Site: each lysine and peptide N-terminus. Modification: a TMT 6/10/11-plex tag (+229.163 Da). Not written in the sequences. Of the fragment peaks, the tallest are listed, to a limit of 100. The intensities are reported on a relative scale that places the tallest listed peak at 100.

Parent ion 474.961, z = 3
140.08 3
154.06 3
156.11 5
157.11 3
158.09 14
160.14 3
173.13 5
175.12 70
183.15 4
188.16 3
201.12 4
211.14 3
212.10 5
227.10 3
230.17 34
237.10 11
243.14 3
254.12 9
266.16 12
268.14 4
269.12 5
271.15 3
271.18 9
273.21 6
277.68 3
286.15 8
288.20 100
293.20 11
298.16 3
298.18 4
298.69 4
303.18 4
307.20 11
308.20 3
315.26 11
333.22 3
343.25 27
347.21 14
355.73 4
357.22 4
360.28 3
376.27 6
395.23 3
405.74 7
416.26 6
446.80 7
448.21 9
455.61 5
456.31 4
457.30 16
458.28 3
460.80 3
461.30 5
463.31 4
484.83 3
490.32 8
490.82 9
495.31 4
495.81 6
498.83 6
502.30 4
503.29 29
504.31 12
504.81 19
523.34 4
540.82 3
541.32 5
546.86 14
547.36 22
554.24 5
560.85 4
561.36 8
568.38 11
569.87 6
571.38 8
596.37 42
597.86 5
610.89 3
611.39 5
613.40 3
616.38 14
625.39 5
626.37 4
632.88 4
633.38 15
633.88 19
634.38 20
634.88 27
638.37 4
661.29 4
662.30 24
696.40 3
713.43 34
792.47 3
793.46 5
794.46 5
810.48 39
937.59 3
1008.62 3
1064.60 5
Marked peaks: y1 +R 175.12; y2 +Q 303.18; y3 +L 416.26; y4 +S 503.29; y5 +L 616.38; y6 +P 713.43; y6(2+) 357.22; y7 +P 810.48; y7(2+) 405.74; y9(2+) +NR 540.82; b1 +I 343.25; b2 +N 457.30; b3 +R 613.40; b3(2+) 307.20; b4(2+) +P 355.73; b6(2+) +PL 460.80; b7(2+) +S 504.31; b8(2+) +L 560.85; y1-18 157.11; y1-17 158.09; y2-17 286.15; y4-18(2+) 243.14; y6-17 696.40; y7-18 792.47; y7-17 793.46; b3-17 596.37; b3-17(2+) 298.69; b4-17(2+) 347.21; b7-18(2+) 495.31; a1 315.26; int LS-28 173.13; int PL-28 183.15; int LS 201.12; int PL 211.14; int NR 271.15; int PLS 298.18; int PPL 308.20; int PPLS 395.23; intact tag 230.17; b7-18(2+) 13C 495.81
Peptide: INRPPLSLQR
ID confidence: very strong, 99%
Modified residues: only the fixed ones
Calculated mass: 1421.8670 Da
Matched intensity: 47%
Backbone bonds with an ion: 9 of 9
Organism: Drosophila melanogaster
Observed mass: 1421.861 Da
Order not fixed by the main ion series: none

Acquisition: Organism(s): Drosophila melanogaster. Conditions of this sample: run type: fraction series; strain: w1118; material: thorax (skeletal muscle), male; mixed conditions: age 1 week and 8 weeks; fraction: 4. Peptides were generated by digestion with trypsin. The instrument was Orbitrap Fusion, and the fragmentation method was HCD.